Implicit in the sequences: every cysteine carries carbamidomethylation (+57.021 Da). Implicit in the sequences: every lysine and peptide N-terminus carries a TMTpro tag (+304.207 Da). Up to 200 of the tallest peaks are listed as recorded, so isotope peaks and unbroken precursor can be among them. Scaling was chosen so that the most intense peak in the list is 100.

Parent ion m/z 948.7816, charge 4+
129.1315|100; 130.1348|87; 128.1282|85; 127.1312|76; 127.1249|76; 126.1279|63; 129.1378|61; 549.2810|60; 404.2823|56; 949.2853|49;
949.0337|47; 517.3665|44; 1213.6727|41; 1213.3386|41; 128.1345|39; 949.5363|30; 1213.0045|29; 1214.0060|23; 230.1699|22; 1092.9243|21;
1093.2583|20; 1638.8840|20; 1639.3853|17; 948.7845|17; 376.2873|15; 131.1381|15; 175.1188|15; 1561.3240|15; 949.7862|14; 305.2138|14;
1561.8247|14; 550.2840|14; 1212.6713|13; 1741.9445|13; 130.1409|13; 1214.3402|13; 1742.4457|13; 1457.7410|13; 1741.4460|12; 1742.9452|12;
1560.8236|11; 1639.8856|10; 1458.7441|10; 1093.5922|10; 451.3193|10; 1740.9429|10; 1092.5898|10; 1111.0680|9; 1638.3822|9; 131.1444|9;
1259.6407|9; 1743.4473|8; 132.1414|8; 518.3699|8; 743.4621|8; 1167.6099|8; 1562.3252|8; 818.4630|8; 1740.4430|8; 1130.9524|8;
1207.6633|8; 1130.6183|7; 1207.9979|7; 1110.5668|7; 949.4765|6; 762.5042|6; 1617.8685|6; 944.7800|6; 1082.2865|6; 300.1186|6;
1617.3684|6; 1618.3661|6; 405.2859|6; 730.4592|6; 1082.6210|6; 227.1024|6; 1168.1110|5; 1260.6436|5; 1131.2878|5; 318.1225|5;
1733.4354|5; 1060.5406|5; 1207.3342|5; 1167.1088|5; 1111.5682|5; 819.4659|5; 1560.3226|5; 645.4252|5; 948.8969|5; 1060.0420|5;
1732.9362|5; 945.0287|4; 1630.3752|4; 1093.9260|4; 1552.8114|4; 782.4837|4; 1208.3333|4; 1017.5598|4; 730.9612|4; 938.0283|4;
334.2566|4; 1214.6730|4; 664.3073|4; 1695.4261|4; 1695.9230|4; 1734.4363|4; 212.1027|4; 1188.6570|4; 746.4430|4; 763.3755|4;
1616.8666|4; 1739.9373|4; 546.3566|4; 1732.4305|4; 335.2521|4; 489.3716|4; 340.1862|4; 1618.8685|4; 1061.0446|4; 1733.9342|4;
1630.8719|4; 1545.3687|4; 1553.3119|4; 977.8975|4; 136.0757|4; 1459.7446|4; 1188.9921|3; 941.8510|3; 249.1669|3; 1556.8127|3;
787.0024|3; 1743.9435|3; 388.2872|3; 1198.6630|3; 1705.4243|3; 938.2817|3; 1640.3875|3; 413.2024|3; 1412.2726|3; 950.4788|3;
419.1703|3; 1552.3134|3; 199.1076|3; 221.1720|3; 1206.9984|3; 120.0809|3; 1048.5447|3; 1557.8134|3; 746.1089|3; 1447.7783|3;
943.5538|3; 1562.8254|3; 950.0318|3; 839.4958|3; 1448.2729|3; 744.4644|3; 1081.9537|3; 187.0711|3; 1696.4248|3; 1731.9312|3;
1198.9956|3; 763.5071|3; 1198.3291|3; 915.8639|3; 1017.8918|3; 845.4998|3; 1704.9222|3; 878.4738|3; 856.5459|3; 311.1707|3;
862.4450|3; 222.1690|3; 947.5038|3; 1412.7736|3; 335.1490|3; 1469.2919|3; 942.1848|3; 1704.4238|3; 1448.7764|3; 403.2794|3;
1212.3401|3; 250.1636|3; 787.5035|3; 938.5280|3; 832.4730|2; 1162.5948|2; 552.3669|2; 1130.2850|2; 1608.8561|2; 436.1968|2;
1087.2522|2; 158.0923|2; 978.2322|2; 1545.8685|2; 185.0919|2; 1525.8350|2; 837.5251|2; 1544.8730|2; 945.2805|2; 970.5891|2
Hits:
1. VIPELNGKLTGMAFRVPTPNVSVVDLTCR (0.99)
Mods: only the fixed ones | Mass error: -3.0 ppm | Explained intensity: 67% | Bonds covered: 20 of 28 | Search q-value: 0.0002 | Order not shown by the fragments: P3-E4, G7-K8, G11-R15, P17-T18, V21-S22
Fragment assignments: 120.08 [imm. F], 126.13 [reporter], 127.12 [reporter], 127.13 [reporter], 128.13 [reporter], 128.13 [reporter], 129.13 [reporter], 129.14 [reporter], 130.13 [reporter], 130.14 [reporter], 131.14 [reporter], 131.14 [reporter], 132.14 [reporter], 158.09 [y1-NH3], 175.12 [y1], 199.11 [int. PT], 212.10 [int. PN], 227.10 [int. PE], 305.21 [tag ion], 311.17 [int. PNV], 318.12 [y2-NH3], 335.15 [y2], 340.19 [int. IPE], 376.29 [a1], 404.28 [b1], 405.29 [b1 isotope], 419.17 [y3-NH3], 436.20 [y3], 489.37 [a2], 517.37 [b2], 518.37 [b2 isotope], 549.28 [y4], 550.28 [y4 isotope], 664.31 [y5], 730.46 [b8++], 730.96 [b8++ isotope], 743.46 [b4], 744.46 [b4 isotope], 746.11 [b15+++], 746.44 [b15+++ isotope], 763.38 [y6], 787.00 [b9++], 787.50 [b9++ isotope], 837.53 [b10++], 856.55 [b5], 862.45 [y7], 943.55 [int. PELNGK], 948.78 [parent++++], 949.03 [parent++++ isotope], 949.29 [parent++++ 2nd isotope], 949.54 [parent++++ 3rd isotope], 970.59 [b6], 1048.54 [y9], 1060.04 [y19++], 1060.54 [y19++ isotope], 1061.04 [y19++ 2nd isotope], 1081.95 [b25+++], 1082.29 [b25+++ isotope], 1082.62 [b25+++ 2nd isotope], 1092.59 [y27+++], 1092.92 [y27+++ isotope], 1093.26 [y27+++ 2nd isotope], 1093.59 [y27+++ 3rd isotope], 1110.57 [y20++], 1111.07 [y20++ isotope], 1111.57 [y20++ 2nd isotope], 1130.29 [y28+++], 1130.62 [y28+++ isotope], 1130.95 [y28+++ 2nd isotope], 1131.29 [y28+++ 3rd isotope], 1162.59 [y10], 1167.11 [y21++], 1167.61 [y21++ isotope], 1168.11 [y21++ 2nd isotope], 1259.64 [y11], 1260.64 [y11 isotope], 1457.74 [y13], 1458.74 [y13 isotope], 1459.74 [y13 2nd isotope], 1556.81 [y14], 1557.81 [y14 isotope], 1638.38 [y27++], 1638.88 [y27++ isotope], 1639.39 [y27++ 2nd isotope], 1639.89 [y27++ 3rd isotope]

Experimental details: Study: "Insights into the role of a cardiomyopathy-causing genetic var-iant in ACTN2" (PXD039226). organism=Mus musculus. Experimental condition: strain: C57BL/6J; material: embryonic heart ventricle; time: embryonic day 15.5; multiplexed genotypes: wild type and homozygous Actn2 p.Met228Thr (6 each). Enzyme: trypsin. For these measurements the instrument was Q Exactive HF.